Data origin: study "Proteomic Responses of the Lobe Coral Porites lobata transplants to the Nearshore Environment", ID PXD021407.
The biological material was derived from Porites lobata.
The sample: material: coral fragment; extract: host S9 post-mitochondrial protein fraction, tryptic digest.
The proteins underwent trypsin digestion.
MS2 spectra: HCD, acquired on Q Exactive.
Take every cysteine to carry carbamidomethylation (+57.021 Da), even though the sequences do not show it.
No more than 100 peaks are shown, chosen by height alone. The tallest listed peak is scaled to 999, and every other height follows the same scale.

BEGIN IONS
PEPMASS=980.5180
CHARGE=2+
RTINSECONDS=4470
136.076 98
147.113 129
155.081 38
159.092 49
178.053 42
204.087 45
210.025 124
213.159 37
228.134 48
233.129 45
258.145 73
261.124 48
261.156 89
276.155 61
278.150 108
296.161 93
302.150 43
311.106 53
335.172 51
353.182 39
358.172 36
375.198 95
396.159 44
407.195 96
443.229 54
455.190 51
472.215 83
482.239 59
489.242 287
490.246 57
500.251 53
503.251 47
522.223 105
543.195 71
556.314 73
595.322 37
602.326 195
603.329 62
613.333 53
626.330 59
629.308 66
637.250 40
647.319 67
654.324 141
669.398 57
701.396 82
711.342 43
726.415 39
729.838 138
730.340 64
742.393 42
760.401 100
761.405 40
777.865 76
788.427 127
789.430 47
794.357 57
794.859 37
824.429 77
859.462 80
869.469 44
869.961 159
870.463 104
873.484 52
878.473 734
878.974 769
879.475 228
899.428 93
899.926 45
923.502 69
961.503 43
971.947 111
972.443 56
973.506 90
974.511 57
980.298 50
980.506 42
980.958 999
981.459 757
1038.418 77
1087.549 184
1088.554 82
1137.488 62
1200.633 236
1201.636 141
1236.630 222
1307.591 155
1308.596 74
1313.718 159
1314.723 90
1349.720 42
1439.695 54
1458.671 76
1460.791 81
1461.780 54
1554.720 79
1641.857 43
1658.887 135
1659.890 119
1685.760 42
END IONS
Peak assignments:
- 147.113: y1 +K
- 261.156: y2 +N
- 375.198: y3 +N
- 489.242: y4 +N
- 602.326: y5 +I
- 701.396: y6 +V
- 788.427: y7 +S
- 859.462: y8 +A
- 973.506: y9 +N
- 1087.549: y10 +N
- 1200.633: y11 +L
- 1313.718: y12 +L
- 1460.791: y13 +F
- 1658.887: y15 +PT
- 878.473: y16++ +P
- 302.150: b3 +FGP
- 500.251: b5 +PT
- 647.319: b6 +F
- 760.401: b7 +L
- 873.484: b8 +L
- 358.172: y3-NH3
- 472.215: y4-NH3
- 1641.857: y15-NH3
- 869.469: y16-H2O++
- 869.961: y16-NH3++
- 482.239: b5-H2O
- 629.308: b6-H2O
- 742.393: b7-H2O
- 155.081: internal-GP
- 213.159: internal-VI
- 228.134: internal-LN
- 258.145: internal-ASV
- 278.150: internal-PPT-H2O
- 296.161: internal-PPT
- 353.182: internal-GPPT
- 443.229: internal-PPTF
- 556.314: internal-PPTFL
- 669.398: internal-PPTFLL
- 490.246: y4 iso1
- 603.329: y5 iso1
- 761.405: b7 iso1
- 789.430: y7 iso1
- 870.463: y16-NH3++ iso1
- 878.974: y16++ iso1
- 879.475: y16++ iso2
- 974.511: y9 iso1
- 1088.554: y10 iso1
- 1201.636: y11 iso1
- 1314.723: y12 iso1
- 1659.890: y15 iso1
Possible identities:
  FGPPTFLLNNASVINNNK | firm
Mods: none
Molecular formula: C89H138N24O26
Monoisotopic mass: 1959.0214 Da
Mass error: +0.0 ppm
From protein: NADPH-dependent pterin aldehyde reductase-like (PLOB_00004371, A0ABN8QC22)
Residues: 81-98
Organism: Porites lobata
Stretches of unproven order: F1-G2, P4-T5